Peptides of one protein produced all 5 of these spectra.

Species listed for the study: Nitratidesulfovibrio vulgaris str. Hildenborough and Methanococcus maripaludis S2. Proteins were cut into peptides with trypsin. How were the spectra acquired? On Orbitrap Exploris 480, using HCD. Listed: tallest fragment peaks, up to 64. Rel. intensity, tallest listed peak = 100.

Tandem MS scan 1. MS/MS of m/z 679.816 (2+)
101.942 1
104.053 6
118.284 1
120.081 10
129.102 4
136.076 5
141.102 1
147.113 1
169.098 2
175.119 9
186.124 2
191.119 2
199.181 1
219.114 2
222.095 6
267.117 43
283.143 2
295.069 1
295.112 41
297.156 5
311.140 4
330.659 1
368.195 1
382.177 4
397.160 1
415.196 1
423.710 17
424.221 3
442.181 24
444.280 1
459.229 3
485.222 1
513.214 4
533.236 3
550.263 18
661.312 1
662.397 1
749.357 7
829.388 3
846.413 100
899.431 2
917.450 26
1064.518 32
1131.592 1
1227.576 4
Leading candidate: MYFAPAQPYDR
Estimated probability: 99%
Competing matches: none close
Matched peaks:
| m/z | ion |
|---|---|
| 104.053 | M immonium |
| 120.081 | F immonium |
| 136.076 | Y immonium |
| 141.102 | int AP-CO |
| 169.098 | int AP |
| 175.119 | y(1) |
| 191.119 | int FA-CO |
| 219.114 | int FA |
| 267.117 | a(2) |
| 283.143 | int YF-CO |
| 295.112 | b(2) |
| 297.156 | int PAQ |
| 311.140 | int YF |
| 330.659 | y(5)-H2O++ |
| 368.195 | int APAQ |
| 382.177 | int YFA |
| 415.196 | y(7)-NH3++ |
| 423.710 | y(7)++ |
| 442.181 | b(3) |
| 459.229 | y(8)++ |
| 485.222 | a(4) |
| 513.214 | b(4) |
| 533.236 | y(4)-NH3 |
| 550.263 | y(4) |
| 749.357 | y(6) |
| 829.388 | y(7)-NH3 |
| 846.413 | y(7) |
| 917.450 | y(8) |
| 1064.518 | y(9) |
| 1227.576 | y(10) |

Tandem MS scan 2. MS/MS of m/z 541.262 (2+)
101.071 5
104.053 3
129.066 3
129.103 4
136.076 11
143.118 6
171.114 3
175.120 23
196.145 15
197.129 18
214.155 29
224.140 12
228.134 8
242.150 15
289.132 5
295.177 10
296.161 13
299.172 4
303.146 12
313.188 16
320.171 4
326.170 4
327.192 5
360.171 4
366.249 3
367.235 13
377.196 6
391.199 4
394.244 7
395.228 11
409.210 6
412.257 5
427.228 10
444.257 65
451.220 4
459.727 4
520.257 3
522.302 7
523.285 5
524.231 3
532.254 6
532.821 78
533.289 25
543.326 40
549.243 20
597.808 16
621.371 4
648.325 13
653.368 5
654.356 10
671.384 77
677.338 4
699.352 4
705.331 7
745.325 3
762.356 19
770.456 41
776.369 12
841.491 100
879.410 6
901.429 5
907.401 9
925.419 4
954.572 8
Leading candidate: YRNDGVAMR
Estimated probability: 90%
Competing matches: none close
Matched peaks:
| m/z | ion |
|---|---|
| 104.053 | M immonium |
| 136.076 | Y immonium |
| 175.120 | y(1) |
| 228.134 | int GVA |
| 289.132 | y(2)-NH3 |
| 303.146 | b(2)-NH3 |
| 320.171 | b(2) |
| 360.171 | y(3)-NH3 |
| 377.196 | y(3) |
| 451.220 | y(8)-NH3++ |
| 459.727 | y(8)++ |
| 532.254 | parent-H2O++ |
| 533.289 | y(5) |
| 549.243 | b(4) |
| 677.338 | a(6) |
| 705.331 | b(6) |
| 745.325 | y(7)-NH3 |
| 762.356 | y(7) |
| 776.369 | b(7) |
| 879.410 | a(8) |
| 901.429 | y(8)-NH3 |
| 907.401 | b(8) |

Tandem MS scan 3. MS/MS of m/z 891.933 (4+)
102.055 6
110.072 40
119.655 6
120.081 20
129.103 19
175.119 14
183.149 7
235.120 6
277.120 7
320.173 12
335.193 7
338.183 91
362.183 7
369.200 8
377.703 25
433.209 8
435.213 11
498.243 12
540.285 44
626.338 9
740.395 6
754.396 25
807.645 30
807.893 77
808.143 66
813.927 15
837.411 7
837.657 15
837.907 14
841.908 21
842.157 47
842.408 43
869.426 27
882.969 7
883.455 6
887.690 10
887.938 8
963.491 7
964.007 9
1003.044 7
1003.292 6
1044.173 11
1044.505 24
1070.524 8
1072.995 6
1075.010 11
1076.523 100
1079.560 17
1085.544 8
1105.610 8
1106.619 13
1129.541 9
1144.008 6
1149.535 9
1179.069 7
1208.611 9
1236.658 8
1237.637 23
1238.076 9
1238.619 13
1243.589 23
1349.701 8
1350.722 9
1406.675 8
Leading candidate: TVHPPLEEMDFVEDYARDLVEPLN[+0.9840]GAKEGHR
Estimated probability: 99%
Competing matches: none close
Matched peaks:
| m/z | ion |
|---|---|
| 102.055 | E immonium |
| 110.072 | H immonium |
| 120.081 | F immonium |
| 175.119 | y(1) |
| 235.120 | int HP |
| 320.173 | b(3)-H2O |
| 338.183 | b(3) |
| 369.200 | y(3) |
| 377.703 | y(7)++ |
| 435.213 | y(8)++ |
| 498.243 | y(4) |
| 540.285 | y(10)++ |
| 626.338 | y(5) |
| 754.396 | y(7) |
| 807.645 | y(28)++++ |
| 807.893 | y(28)++++ iso1 |
| 808.143 | y(28)++++ iso2 |
| 841.908 | y(29)++++ |
| 842.157 | y(29)++++ iso1 |
| 842.408 | y(29)++++ iso2 |
| 869.426 | y(8) |
| 887.690 | parent-NH3++++ |
| 887.938 | parent-NH3++++ iso1 |
| 963.491 | y(17)++ |
| 1044.173 | y(27)+++ |
| 1044.505 | y(27)+++ iso1 |
| 1072.995 | b(18)++ |
| 1076.523 | y(28)+++ |
| 1079.560 | y(10) |
| 1085.544 | y(19)++ |
| 1129.541 | b(19)++ |
| 1149.535 | b(10) |
| 1179.069 | b(20)++ |
| 1208.611 | y(11) |
| 1243.589 | b(21)++ |

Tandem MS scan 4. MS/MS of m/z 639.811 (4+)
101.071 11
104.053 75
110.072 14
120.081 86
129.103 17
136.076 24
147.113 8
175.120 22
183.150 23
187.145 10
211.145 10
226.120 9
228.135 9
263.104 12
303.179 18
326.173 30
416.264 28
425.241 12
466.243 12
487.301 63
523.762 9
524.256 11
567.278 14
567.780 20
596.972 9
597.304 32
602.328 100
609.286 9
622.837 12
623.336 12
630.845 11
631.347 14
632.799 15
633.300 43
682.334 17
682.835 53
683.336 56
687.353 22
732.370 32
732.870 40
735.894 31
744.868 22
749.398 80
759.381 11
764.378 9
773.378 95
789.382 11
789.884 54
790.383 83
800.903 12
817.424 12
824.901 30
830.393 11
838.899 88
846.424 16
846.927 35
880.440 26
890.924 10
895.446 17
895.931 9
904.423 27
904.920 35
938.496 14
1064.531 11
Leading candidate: GATVHGHSLRLDEN[+0.9840]GMMFDALQR
Estimated probability: 98%
Competing matches: none close
Matched peaks:
| m/z | ion |
|---|---|
| 101.071 | a(2) |
| 104.053 | M immonium |
| 110.072 | H immonium |
| 120.081 | F immonium |
| 175.120 | y(1) |
| 263.104 | int FD |
| 303.179 | y(2) |
| 416.264 | y(3) |
| 466.243 | b(5) |
| 487.301 | y(4) |
| 602.328 | y(5) |
| 622.837 | b(12)++ |
| 623.336 | b(12)++ iso1 |
| 687.353 | b(13)++ |
| 732.370 | y(6)-NH3 |
| 744.868 | b(14)++ |
| 749.398 | y(6) |
| 764.378 | b(15)-H2O++ |
| 773.378 | b(15)++ |
| 830.393 | b(16)-NH3++ |
| 838.899 | b(16)++ |
| 880.440 | y(7) |
| 904.423 | b(17)++ |
| 904.920 | b(17)++ iso1 |

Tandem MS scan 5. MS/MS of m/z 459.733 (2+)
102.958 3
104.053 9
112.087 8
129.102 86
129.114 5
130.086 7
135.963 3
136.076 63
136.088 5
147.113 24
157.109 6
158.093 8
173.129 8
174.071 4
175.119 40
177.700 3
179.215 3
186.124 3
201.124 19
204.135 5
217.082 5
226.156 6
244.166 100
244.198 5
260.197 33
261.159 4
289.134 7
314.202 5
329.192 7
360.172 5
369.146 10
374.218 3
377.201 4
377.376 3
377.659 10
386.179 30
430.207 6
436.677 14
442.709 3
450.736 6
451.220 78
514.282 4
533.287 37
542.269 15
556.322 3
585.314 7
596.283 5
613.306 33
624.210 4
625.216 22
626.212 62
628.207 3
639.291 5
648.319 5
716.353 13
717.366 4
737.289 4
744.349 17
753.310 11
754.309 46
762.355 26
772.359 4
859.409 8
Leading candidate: RNDGVAMR
Estimated probability: 99%
Competing matches: none close
Matched peaks:
| m/z | ion |
|---|---|
| 104.053 | M immonium |
| 112.087 | R-NH3 immonium |
| 129.114 | a(1) |
| 157.109 | y(1)-H2O |
| 158.093 | y(1)-NH3 |
| 175.119 | y(1) |
| 289.134 | y(2)-NH3 |
| 360.172 | y(3)-NH3 |
| 377.201 | y(3) |
| 386.179 | b(3) |
| 451.220 | parent-NH3++ |
| 533.287 | y(5) |
| 542.269 | b(5) |
| 585.314 | a(6) |
| 596.283 | b(6)-NH3 |
| 613.306 | b(6) |
| 648.319 | y(6) |
| 716.353 | a(7) |
| 744.349 | b(7) |
| 762.355 | y(7) |

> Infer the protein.
Methyl-coenzyme M reductase subunit gamma (mcrG, Q6LWZ6, Methanococcus maripaludis).

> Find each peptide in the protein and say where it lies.
TVHPPLEEMDFVEDYARDLVEPLNGAKEGHR (54-84), MYFAPAQPYDR (94-104), GATVHGHSLRLDENGMMFDALQR (156-178), YRNDGVAMR (221-229), RNDGVAMR (222-229).

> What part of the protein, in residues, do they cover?
28% of the protein: 74 of 260 residues.